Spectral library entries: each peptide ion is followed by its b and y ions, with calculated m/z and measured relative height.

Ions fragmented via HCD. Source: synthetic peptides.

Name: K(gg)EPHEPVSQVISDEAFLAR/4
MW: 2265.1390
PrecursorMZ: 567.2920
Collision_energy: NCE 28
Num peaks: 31
175.119 9 y1
246.156 13 y2
253.658 6 y4++
359.240 28 y3
368.175 3 b5++
372.188 7 b2
415.879 3 b10+++
454.727 4 y8++
466.235 11 b7++
482.584 5 b12+++
506.309 51 y4
509.751 9 b8++
511.269 7 y9++
573.781 85 b9++
577.346 42 y5
606.299 3 b4
623.315 100 b10++
679.857 20 b11++
706.388 25 y6
723.373 7 b12++
735.342 5 b5
780.886 13 b13++
821.415 26 y7
845.408 10 b14++
880.926 13 b15++
908.447 90 y8
931.463 8 b7
954.460 3 b16++
1021.531 13 y9
1146.554 7 b9
1245.622 4 b10

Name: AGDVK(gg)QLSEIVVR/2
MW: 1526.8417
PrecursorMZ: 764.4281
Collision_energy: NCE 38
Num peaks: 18
129.066 5 b2
175.119 37 y1
244.093 57 b3
274.187 11 y2
343.161 7 b4
373.256 15 y3
457.241 4 b8++
486.340 23 y4
585.299 10 b5
593.351 6 y9++
615.382 12 y5
702.414 68 y6
713.358 3 b6
815.499 78 y7
826.442 2 b7
943.557 100 y8
1185.695 41 y9
1284.763 2 y10

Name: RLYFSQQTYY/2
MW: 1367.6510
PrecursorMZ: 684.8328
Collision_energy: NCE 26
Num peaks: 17
182.081 34 y1
270.192 6 b2
334.182 2 b5++
345.145 60 y2
398.211 5 b6++
433.256 18 b3
446.192 6 y3
462.240 14 b7++
512.764 55 b8++
574.251 6 y4
580.324 37 b4
594.296 5 b9++
667.356 20 b5
795.415 48 b6
923.473 51 b7
1024.521 100 b8
1187.584 33 b9

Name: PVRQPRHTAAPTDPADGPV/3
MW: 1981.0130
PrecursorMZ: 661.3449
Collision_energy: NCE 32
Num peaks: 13
215.139 41 y2
272.160 11 y3
353.230 1 b3
387.187 2 y4
522.297 2 b9++
555.277 4 y6
557.815 8 b10++
656.865 3 b12++
714.379 100 b13++
762.905 2 b14++
798.424 13 b15++
855.937 24 b16++
884.448 28 b17++

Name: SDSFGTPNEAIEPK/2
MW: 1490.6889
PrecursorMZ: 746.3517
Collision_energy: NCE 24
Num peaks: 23
203.066 8 b2
244.166 27 y2
290.098 15 b3
373.208 14 y3
437.167 4 b4
449.237 4 y8++
486.292 3 y4
494.188 5 b5
499.761 3 y9++
557.329 5 y5
595.236 17 b6
601.806 7 y11++
645.322 8 y12++
686.372 2 y6
800.415 2 y7
897.468 100 y8
998.515 16 y9
1006.411 2 b10
1055.537 47 y10
1119.495 4 b11
1202.605 6 y11
1248.538 5 b12
1289.637 2 y12

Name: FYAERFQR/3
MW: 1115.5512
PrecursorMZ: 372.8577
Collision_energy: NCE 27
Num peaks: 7
175.119 4 y1
303.677 5 y4++
311.139 1 b2
368.198 3 y5++
403.717 89 y6++
450.246 3 y3
485.249 100 y7++